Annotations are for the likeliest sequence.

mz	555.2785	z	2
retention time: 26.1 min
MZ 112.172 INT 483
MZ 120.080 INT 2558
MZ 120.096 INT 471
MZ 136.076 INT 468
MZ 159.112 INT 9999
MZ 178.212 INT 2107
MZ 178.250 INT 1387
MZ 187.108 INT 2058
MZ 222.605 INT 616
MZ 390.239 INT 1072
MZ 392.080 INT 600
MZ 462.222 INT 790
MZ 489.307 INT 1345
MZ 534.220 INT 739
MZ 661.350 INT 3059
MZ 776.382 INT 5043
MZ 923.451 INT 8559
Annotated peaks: 390.239 y4; 489.307 y5 +V; 661.350 y7 +GD; 776.382 y8 +D; 923.451 y9 +F; 462.222 y9 2+; 187.108 b2 +SV; 159.112 a2; 120.080 Imm-F
Proposed peptides:
  SVFDGDVSGVK, probability 99%
Mods: none
Matched intensity: 83%
Backbone bonds with an ion: 5 of 10
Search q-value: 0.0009
Source protein: Uncharacterized protein (I4F81_010688, A0ACC3CE19)
Position in protein: 384-394
Order not shown by the fragments: S1-V2, G5-D6, S8-K11

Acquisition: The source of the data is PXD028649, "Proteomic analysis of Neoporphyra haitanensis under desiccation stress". In terms of species, the sample is from Pyropia haitanensis. Sample conditions: material: thalli; treatment: hydrated (control). Digestion of the proteins employed trypsin. Data were collected with HCD fragmentation on Orbitrap Fusion Lumos.